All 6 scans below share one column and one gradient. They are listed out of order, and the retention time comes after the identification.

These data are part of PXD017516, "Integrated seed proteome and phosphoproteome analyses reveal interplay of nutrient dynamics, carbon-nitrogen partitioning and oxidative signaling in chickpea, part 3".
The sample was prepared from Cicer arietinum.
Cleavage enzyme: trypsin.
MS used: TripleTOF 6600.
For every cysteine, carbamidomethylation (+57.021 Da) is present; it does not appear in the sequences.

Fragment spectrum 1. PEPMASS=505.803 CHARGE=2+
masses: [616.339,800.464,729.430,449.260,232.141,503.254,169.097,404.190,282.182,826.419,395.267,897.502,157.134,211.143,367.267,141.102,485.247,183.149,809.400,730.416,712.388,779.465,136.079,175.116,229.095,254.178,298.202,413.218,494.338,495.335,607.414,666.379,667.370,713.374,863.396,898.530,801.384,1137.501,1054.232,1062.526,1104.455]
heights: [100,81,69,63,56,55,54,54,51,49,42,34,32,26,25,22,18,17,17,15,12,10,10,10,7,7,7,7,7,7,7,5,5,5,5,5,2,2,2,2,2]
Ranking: {"IPAILVGDGR": "very strong, 99%"}
Fragment matches:
* 616.34 = y6
* 800.46 = y8
* 729.43 = y7
* 449.26 = y9++
* 232.14 = y2
* 503.25 = y5
* 169.10 = int(PA)
* 404.19 = y4
* 282.18 = b3
* 395.27 = b4
* 897.50 = y9
* 211.14 = b2
* 367.27 = a4
* 141.10 = int(PA-CO)
* 485.25 = y5-H2O
* 183.15 = a2
* 712.39 = y7-NH3
* 779.47 = b8
* 175.12 = y1
* 607.41 = b6
RT: 28.1 min

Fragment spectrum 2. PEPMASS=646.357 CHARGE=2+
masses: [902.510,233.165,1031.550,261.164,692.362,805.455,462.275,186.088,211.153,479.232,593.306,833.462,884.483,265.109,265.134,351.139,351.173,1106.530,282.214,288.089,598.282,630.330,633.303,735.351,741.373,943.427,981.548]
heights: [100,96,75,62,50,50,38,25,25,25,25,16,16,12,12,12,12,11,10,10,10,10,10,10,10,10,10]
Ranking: {"FIEPLVMSSLR": "very strong, 99%"}
Fragment matches:
* 902.51 = y8
* 233.17 = a2
* 1031.55 = y9
* 261.16 = b2
* 692.36 = y6
* 805.46 = y7
* 462.28 = y4
* 593.31 = y5
RT: 34.7 min

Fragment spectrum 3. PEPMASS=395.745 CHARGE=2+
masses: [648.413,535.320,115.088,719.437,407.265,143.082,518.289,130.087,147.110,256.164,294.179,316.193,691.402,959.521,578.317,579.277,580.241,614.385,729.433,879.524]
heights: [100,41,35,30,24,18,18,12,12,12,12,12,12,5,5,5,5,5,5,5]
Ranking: {"AALQLFK": "very strong, 99%"}
Fragment matches:
* 648.41 = y5
* 535.32 = y4
* 115.09 = a2
* 719.44 = y6
* 407.27 = y3
* 143.08 = b2
* 518.29 = y4-NH3
* 130.09 = y1-NH3
* 147.11 = y1
* 256.16 = b3
* 294.18 = y2
* 316.19 = y5-NH3++
RT: 28.1 min

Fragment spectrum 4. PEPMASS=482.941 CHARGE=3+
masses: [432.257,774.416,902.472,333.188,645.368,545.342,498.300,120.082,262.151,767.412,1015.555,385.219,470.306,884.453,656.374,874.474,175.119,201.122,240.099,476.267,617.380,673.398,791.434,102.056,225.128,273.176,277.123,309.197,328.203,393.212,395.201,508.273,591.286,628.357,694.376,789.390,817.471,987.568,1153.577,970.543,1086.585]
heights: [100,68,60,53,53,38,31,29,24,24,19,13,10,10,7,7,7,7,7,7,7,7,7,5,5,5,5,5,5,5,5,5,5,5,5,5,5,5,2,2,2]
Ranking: {"IRDLFEQIVASR": "very strong, 99%"}
Fragment matches:
* 432.26 = y4
* 774.42 = b6
* 902.47 = b7
* 333.19 = y3
* 645.37 = b5
* 545.34 = y5
* 498.30 = b4
* 120.08 = imm. F
* 262.15 = y2
* 1015.56 = b8
* 385.22 = b3
* 470.31 = a4
* 884.45 = b7-H2O
* 656.37 = y6-NH3
* 874.47 = a7
* 175.12 = y1
* 617.38 = a5
* 673.40 = y6
* 102.06 = imm. E
* 273.18 = y5++
* 328.20 = y6-H2O++
* 393.21 = y7-NH3++
RT: 32.9 min

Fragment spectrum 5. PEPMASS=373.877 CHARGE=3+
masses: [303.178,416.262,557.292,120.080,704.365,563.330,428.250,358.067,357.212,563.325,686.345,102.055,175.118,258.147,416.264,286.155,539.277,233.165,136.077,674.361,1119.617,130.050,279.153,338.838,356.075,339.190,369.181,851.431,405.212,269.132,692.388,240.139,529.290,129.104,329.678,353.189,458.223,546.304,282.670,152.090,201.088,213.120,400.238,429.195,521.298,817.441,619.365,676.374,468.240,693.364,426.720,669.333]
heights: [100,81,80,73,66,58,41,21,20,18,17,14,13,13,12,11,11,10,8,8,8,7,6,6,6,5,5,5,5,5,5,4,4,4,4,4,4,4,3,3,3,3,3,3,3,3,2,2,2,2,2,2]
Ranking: {"KEVAEFIQR": "very strong, 99%"}
Fragment matches:
* 303.18 = y2
* 416.26 = y3
* 557.29 = b5
* 120.08 = imm. F
* 704.37 = b6
* 563.33 = y4
* 428.25 = b4
* 357.21 = b3
* 686.35 = b6-H2O
* 102.06 = imm. E
* 175.12 = y1
* 258.15 = b2
* 286.16 = y2-NH3
* 539.28 = b5-H2O
* 674.36 = y5-H2O
* 1119.62 = precursor
* 279.15 = b5++
* 546.30 = y4-NH3
* 152.09 = y2++
* 201.09 = int(AE)
* 429.20 = int(EVAE)
* 817.44 = b7
RT: 20.9 min

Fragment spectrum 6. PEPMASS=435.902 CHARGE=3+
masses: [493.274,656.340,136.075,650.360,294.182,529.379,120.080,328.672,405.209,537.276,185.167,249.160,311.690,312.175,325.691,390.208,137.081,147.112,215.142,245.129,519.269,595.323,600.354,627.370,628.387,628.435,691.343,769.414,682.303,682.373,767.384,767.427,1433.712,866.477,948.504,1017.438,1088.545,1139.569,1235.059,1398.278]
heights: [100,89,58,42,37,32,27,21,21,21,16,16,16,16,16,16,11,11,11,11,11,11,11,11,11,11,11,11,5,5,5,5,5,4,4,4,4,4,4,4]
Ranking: {"ALHTNLYAQFK": "very strong, 99%"}
Fragment matches:
* 493.27 = y4
* 656.34 = y5
* 136.08 = imm. Y
* 650.36 = b6
* 294.18 = y2
* 120.08 = imm. F
* 328.67 = y5++
* 405.21 = y3-NH3
* 537.28 = b5
* 147.11 = y1
* 519.27 = b5-H2O
* 769.41 = y6
RT: 24.4 min